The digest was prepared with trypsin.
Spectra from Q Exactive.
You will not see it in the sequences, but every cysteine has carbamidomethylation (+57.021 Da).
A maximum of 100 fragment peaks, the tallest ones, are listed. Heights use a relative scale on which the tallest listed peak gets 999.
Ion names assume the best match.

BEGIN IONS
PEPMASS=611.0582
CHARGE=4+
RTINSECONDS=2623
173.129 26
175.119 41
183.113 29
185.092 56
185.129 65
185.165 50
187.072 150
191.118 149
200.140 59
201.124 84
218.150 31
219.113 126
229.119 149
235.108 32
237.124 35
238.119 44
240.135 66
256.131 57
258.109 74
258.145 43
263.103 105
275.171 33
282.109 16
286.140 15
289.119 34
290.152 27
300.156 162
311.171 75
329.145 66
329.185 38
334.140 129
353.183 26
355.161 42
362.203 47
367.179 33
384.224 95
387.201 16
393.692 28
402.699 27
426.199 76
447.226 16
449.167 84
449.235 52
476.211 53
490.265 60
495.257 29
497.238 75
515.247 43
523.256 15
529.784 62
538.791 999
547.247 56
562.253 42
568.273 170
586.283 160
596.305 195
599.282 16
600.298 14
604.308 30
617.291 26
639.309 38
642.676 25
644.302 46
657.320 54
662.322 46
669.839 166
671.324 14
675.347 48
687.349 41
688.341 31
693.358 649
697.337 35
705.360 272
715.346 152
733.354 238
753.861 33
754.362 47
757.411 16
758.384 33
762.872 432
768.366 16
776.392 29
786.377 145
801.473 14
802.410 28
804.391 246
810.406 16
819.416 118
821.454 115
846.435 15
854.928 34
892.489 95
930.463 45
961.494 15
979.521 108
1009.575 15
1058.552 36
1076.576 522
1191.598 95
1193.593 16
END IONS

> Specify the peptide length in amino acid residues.
It has 24 residues.

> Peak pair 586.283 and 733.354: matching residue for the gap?
The gap equals 147.071 and corresponds to phenylalanine (F), which has a residue mass of 147.068.

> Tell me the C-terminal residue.
That is lysine (K).

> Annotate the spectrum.
185.092 int. PS, 185.129 int. AL, 187.072 int. DA, 191.118 int. AF-CO, 200.140 y2-H2O, 201.124 y2-NH3, 218.150 y2, 219.113 int. AF, 229.119 int. LD, 235.108 int. FS, 238.119 int. PSA-H2O, 240.135 b2-H2O, 256.131 int. PSA, 258.109 int. DAA, 258.145 b2, 263.103 int. FD, 275.171 y3, 290.152 int. AAF, 300.156 int. ALD, 329.145 int. DAAA, 334.140 int. DAF, 355.161 b3-H2O, 362.203 y4, 367.179 b7^2, 384.224 int. PSAK, 393.692 b8-H2O^2, 402.699 b8^2, 426.199 b4-H2O, 447.226 int. FALD, 449.167 int. DAFD, 449.235 y5, 476.211 int. PFSSG, 490.265 y10^2, 497.238 b5-H2O, 515.247 b5, 529.784 y11-H2O^2, 538.791 y11^2, 568.273 b6-H2O, 586.283 b6, 596.305 y6, 617.291 b12-NH3^2, 669.839 y13^2, 675.347 y7-H2O, 693.358 y7, 705.360 y14^2, 715.346 b7-H2O, 733.354 b7, 753.861 y15-H2O^2, 754.362 y15-NH3^2, 762.872 y15^2, 776.392 a8, 786.377 b8-H2O, 804.391 b8, 810.406 y16-H2O^2, 819.416 y16^2, 821.454 y8, 854.928 y17^2, 892.489 y9, 979.521 y10, 1076.576 y11, 1191.598 y12

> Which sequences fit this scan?
EKDAAAFALDAFDPSAKPFSSGAK (confidence 99%)